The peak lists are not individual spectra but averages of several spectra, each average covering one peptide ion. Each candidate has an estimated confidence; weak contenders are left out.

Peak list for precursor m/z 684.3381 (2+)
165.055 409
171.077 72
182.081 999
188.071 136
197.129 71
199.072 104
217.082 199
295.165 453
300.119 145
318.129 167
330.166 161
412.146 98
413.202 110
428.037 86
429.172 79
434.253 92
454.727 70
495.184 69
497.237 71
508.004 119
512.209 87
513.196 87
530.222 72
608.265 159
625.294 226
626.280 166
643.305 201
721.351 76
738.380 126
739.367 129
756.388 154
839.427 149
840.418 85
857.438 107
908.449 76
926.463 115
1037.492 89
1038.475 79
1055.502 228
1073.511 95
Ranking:
#1 AGNGETILTSELY (confidence 0.99)
Modifications: none
Molecular formula: C59H94N14O23
Monoisotopic mass: 1366.6616 Da
Explained intensity: 71%
Bonds covered: 7 of 12
Species: Escherichia coli
Ion assignments: 182.08 -> y(1), 199.07 -> internal SE-H2O, 217.08 -> internal SE, 295.17 -> y(2), 300.12 -> internal TSE-H2O, 318.13 -> internal TSE, 330.17 -> internal SEL, 412.15 -> b(5)-NH3, 429.17 -> b(5), 512.21 -> b(6)-H2O, 513.20 -> b(6)-NH3, 530.22 -> b(6), 625.29 -> b(7)-H2O, 626.28 -> b(7)-NH3, 643.31 -> b(7), 738.38 -> b(8)-H2O, 739.37 -> b(8)-NH3, 756.39 -> b(8), 839.43 -> b(9)-H2O, 840.42 -> b(9)-NH3, 857.44 -> b(9), 926.46 -> b(10)-H2O, 1055.50 -> b(11)-H2O, 1073.51 -> b(11)

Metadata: Sample species: Escherichia coli. Precursor fragmentation: HCD.